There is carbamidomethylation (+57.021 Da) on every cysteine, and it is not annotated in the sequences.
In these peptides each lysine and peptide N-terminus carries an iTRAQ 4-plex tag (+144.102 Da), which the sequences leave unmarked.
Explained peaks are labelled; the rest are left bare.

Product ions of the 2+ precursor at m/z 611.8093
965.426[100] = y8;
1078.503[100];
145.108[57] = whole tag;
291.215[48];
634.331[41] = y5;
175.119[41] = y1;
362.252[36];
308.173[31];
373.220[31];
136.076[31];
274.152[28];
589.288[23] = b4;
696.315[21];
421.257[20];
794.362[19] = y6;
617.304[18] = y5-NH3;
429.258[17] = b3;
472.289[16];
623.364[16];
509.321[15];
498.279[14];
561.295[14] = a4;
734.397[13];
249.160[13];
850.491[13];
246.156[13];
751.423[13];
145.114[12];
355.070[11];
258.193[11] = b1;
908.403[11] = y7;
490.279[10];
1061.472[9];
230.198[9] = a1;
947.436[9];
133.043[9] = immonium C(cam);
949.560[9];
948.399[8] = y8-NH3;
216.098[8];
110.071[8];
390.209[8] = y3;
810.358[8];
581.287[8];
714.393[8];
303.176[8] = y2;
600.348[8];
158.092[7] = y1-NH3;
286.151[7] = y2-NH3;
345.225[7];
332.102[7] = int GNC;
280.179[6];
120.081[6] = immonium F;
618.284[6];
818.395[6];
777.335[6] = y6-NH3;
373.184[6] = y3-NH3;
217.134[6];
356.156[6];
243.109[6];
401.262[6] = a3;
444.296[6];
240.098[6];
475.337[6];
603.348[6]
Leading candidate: IGNCPFSQR
Match confidence: 99%
PTMs: only the fixed ones | Chemical formula: C49[13C]3H83N16[15N]O15S | Precursor mass error: -0.5 ppm | Matched intensity: 40% | Bonds covered: 7 of 8 | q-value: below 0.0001 | Order taken from the database: P5-F6

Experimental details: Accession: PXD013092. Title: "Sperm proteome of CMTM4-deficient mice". The sample derives from Mus musculus. Experimental condition: material: sperm; itraq mix: Cmtm4 knockout and wild type. Proteolysis was carried out with trypsin. What were the spectra measured on? Q Exactive.